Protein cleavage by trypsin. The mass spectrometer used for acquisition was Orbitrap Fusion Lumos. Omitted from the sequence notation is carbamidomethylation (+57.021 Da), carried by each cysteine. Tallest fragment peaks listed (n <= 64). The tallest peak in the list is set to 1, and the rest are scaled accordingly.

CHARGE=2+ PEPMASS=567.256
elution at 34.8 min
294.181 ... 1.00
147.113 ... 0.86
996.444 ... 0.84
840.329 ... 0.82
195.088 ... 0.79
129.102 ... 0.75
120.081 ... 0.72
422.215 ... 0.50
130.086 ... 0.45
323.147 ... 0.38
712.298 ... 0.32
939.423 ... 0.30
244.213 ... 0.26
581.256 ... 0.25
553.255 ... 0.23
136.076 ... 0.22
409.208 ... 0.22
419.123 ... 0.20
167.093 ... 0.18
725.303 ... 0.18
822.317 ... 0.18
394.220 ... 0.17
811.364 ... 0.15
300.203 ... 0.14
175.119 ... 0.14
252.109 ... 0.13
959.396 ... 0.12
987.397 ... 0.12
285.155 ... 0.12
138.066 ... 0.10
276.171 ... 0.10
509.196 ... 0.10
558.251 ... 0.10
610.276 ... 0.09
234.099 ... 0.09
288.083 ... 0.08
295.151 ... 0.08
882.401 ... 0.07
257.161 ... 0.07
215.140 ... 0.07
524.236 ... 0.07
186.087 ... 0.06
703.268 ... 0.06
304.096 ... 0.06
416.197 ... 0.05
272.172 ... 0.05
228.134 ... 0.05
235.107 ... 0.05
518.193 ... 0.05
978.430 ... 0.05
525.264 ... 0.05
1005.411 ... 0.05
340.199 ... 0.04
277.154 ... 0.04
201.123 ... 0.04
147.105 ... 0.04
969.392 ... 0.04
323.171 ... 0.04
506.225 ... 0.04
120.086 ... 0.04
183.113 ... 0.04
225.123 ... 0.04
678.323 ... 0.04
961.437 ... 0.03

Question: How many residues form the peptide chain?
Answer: 11 residues in total.

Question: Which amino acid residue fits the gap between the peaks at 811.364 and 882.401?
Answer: Measured gap 71.037 versus residue mass 71.037: a match to alanine (A).

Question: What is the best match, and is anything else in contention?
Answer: HGGAVMGDDFK
Certainty: 0.99

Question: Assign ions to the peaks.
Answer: 120.08 -> F immonium; 129.10 -> y1-H2O+; 130.09 -> y1-NH3+; 147.11 -> y1+; 167.09 -> a2+; 186.09 -> int(GGA); 195.09 -> b2+; 228.13 -> int(GAV); 234.10 -> b3-H2O+; 252.11 -> b3+; 276.17 -> y2-H2O+; 277.15 -> y2-NH3+; 285.16 -> int(GGAV); 288.08 -> int(GDD); 294.18 -> y2+; 295.15 -> a4+; 304.10 -> int(MGD); 323.15 -> b4+; 394.22 -> a5+; 409.21 -> y3+; 419.12 -> int(MGDD); 422.22 -> b5+; 506.23 -> y4-H2O+; 524.24 -> y4+; 525.26 -> a6+; 553.26 -> b6+; 558.25 -> precursor-H2O++; 581.26 -> y5+; 610.28 -> b7+; 712.30 -> y6+; 725.30 -> b8+; 811.36 -> y7+; 822.32 -> b9-H2O+; 840.33 -> b9+; 882.40 -> y8+; 939.42 -> y9+; 969.39 -> b10-H2O+; 978.43 -> y10-H2O+; 987.40 -> b10+; 996.44 -> y10+

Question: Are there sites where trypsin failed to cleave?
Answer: Count: 0.

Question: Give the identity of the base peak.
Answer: That's y2+ at m/z 294.181, in other words the last 2 residues (FK), charge 1+.